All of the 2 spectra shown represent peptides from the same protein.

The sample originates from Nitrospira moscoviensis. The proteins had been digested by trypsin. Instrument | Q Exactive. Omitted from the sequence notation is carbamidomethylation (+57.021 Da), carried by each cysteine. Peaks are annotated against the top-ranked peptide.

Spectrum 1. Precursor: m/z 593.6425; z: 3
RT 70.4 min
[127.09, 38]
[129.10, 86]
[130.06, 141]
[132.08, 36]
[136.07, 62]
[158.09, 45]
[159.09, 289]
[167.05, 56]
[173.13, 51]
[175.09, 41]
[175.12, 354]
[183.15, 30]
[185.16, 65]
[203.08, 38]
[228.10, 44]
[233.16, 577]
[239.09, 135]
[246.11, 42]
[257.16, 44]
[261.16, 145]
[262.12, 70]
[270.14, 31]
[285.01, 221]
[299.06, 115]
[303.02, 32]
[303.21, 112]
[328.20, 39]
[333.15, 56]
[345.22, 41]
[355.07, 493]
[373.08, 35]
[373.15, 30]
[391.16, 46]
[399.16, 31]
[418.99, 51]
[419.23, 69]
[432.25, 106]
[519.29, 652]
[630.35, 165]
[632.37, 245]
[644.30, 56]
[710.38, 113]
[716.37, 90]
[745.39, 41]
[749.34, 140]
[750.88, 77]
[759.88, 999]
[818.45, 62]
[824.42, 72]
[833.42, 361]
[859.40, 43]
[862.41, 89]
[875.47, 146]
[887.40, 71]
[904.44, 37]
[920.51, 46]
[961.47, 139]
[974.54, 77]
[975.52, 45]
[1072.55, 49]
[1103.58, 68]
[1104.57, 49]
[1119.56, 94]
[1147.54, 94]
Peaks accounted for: [(175.12, "y1"), (345.22, "y3"), (432.25, "y4"), (519.29, "y5"), (632.37, "y6"), (818.45, "y7"), (875.47, "y8"), (974.54, "y9"), (1103.58, "y10"), (630.35, "y11(2+)"), (716.37, "y13(2+)"), (759.88, "y14(2+)"), (833.42, "y15(2+)"), (261.16, "b2"), (904.44, "b8"), (961.47, "b9"), (1147.54, "b10"), (158.09, "y1-17"), (257.16, "y2-17"), (328.20, "y3-17"), (750.88, "y14-18(2+)"), (824.42, "y15-18(2+)"), (233.16, "a2"), (1119.56, "a10"), (228.10, "int SSA-18"), (246.11, "int SSA"), (159.09, "imm W")]
Candidate peptides:
#1 LFSGDREVGWISSAVR (prob. 0.99)

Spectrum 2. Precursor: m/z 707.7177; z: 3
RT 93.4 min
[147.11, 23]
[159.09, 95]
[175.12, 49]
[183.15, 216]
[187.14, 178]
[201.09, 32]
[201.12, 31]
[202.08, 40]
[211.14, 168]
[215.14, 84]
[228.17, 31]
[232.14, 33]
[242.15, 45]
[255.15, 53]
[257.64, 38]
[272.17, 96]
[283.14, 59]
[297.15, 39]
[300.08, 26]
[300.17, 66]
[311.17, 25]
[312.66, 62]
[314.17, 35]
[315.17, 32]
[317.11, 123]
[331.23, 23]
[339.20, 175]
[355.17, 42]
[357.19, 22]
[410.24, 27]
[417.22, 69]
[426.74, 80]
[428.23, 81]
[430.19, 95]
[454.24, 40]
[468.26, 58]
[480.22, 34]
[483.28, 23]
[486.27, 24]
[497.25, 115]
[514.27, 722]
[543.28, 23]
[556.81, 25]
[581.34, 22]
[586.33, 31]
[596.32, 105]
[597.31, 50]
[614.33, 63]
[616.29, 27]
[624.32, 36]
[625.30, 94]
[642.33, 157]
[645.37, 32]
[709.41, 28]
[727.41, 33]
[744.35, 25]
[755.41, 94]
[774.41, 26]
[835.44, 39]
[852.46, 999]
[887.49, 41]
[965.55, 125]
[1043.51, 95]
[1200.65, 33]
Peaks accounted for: [(175.12, "y1"), (232.14, "y2"), (417.22, "y4"), (514.27, "y5"), (257.64, "y5(2+)"), (642.33, "y6"), (755.41, "y7"), (852.46, "y8"), (426.74, "y8(2+)"), (965.55, "y9"), (483.28, "y9(2+)"), (300.17, "b2"), (428.23, "b3"), (614.33, "b5"), (727.41, "b6"), (1043.51, "b9"), (625.30, "y6-17"), (835.44, "y8-17"), (497.25, "b4-18"), (596.32, "b5-18"), (709.41, "b6-18"), (272.17, "a2"), (586.33, "a5"), (183.15, "int LP-28"), (201.12, "int IS"), (202.08, "int SN"), (211.14, "int LP"), (242.15, "int LQ"), (283.14, "int QPG"), (297.15, "int QSV-18"), (315.17, "int QSV"), (317.11, "int SND"), (339.20, "int PLQ"), (430.19, "int ISND"), (159.09, "imm W")]
Candidate peptides:
#1 WLQSVISNDILPLQPGQGR (prob. 0.99)

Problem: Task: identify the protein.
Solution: Putative Aminomethyltransferase, glycine cleavage system T protein (NITMOv2_0944, A0A0K2G8U3).

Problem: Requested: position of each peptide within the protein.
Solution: WLQSVISNDILPLQPGQGR (78-96), LFSGDREVGWISSAVR (316-331).

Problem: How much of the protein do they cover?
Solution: Sequence coverage is 9% (35 of 373 residues).